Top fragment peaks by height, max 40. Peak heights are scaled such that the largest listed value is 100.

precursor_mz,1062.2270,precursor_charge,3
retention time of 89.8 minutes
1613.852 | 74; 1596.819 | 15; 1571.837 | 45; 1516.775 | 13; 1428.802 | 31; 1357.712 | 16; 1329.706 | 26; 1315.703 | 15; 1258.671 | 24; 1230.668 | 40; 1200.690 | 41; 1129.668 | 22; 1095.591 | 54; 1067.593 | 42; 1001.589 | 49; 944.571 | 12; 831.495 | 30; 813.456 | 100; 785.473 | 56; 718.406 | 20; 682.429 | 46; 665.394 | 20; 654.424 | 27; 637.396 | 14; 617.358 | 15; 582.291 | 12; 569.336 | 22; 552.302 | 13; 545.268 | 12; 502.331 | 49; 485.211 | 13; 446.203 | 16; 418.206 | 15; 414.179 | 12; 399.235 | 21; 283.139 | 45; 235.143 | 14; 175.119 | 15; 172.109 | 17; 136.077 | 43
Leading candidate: RLEGLIMPGQYVVDPSNDAQGILTDLITR
Probability correct: 0.99
Mods: none | Chemical formula: C139H230N38O45S | Calculated monoisotopic mass: 3183.6598 Da | Precursor error: -0.2 ppm | Explained intensity: 80% | Bonds covered: 19 of 28 | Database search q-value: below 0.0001 | Precursor neutral mass: 3183.659 Da | Stretches of unproven order: R1-E3, G4-L5, P8-Q10, V13-D14, S16-N17, L26-T28
Matched peaks:
1613.852 | 74 "y15"; 1596.819 | 15 "y15-NH3"; 1571.837 | 45 "b14"; 1516.775 | 13 "y14"; 1428.802 | 31 "?"; 1357.712 | 16 "b12"; 1329.706 | 26 "?"; 1315.703 | 15 "y12"; 1258.671 | 24 "b11"; 1230.668 | 40 "?"; 1200.690 | 41 "y11"; 1129.668 | 22 "y10"; 1095.591 | 54 "b10"; 1067.593 | 42 "a10"; 1001.589 | 49 "y9"; 944.571 | 12 "y8"; 831.495 | 30 "y7"; 813.456 | 100 "b7"; 785.473 | 56 "?"; 718.406 | 20 "y6"; 682.429 | 46 "b6"; 665.394 | 20 "b6-NH3"; 654.424 | 27 "a6"; 637.396 | 14 "?"; 617.358 | 15 "y5"; 582.291 | 12 "?"; 569.336 | 22 "b5"; 552.302 | 13 "b5-NH3"; 545.268 | 12 "internal PGQYV"; 502.331 | 49 "y4"; 485.211 | 13 "?"; 446.203 | 16 "internal PGQY"; 418.206 | 15 "?"; 414.179 | 12 "internal MPGQ"; 399.235 | 21 "b3"; 283.139 | 45 "internal PGQ"; 235.143 | 14 "?"; 175.119 | 15 "y1"; 172.109 | 17 "?"; 136.077 | 43 "imm. Y"

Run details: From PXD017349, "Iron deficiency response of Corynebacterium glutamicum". The sample was taken from Corynebacterium glutamicum ATCC 13032. Sample conditions: strain: ATCC 13032; genotype: wild type; material: cells; medium: glucose minimal medium; time: late exponential phase; treatment: regular iron; dose: 36 µM iron. Digested with trypsin. Source instrument: TripleTOF 6600.